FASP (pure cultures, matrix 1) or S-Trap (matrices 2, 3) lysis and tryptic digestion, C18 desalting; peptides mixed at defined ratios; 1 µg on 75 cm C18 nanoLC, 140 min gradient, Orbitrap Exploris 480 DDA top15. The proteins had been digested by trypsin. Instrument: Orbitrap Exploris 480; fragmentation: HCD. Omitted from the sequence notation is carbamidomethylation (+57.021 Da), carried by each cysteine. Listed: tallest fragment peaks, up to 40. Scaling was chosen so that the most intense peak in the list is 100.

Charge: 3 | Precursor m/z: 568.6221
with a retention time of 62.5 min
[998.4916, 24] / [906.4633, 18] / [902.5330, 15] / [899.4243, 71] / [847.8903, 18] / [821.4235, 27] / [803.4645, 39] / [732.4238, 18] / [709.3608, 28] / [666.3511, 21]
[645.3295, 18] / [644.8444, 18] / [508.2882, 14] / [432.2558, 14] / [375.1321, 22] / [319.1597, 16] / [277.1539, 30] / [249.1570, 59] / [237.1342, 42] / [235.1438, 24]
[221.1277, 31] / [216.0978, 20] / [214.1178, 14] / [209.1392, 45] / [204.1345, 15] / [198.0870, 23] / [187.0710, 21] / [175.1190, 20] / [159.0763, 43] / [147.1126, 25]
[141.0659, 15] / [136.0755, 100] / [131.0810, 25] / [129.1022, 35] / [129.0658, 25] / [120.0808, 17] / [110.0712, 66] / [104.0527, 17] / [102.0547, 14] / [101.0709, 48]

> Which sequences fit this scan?
1) AGSAEDAEAVATALKDGK (confidence 0.99)

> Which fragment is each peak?
101.0709,a2
102.0547,E immonium
129.0658,b2
129.1022,y1-H2O
147.1126,y1
198.0870,b3-H2O
204.1345,y2
216.0978,b3
319.1597,y3
644.8444,y13²⁺
709.3608,y14²⁺
732.4238,y7
803.4645,y8
902.5330,y9

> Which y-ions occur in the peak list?
y1, y2, y3, y7, y8, y9, y13 and y14.

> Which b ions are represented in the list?
b2 and b3.

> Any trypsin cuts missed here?
Number missed: 1, directly after K15.

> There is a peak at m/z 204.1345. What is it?
Peak at m/z 204.1345, assigned y2: the last 2 residues (GK), charge 1+.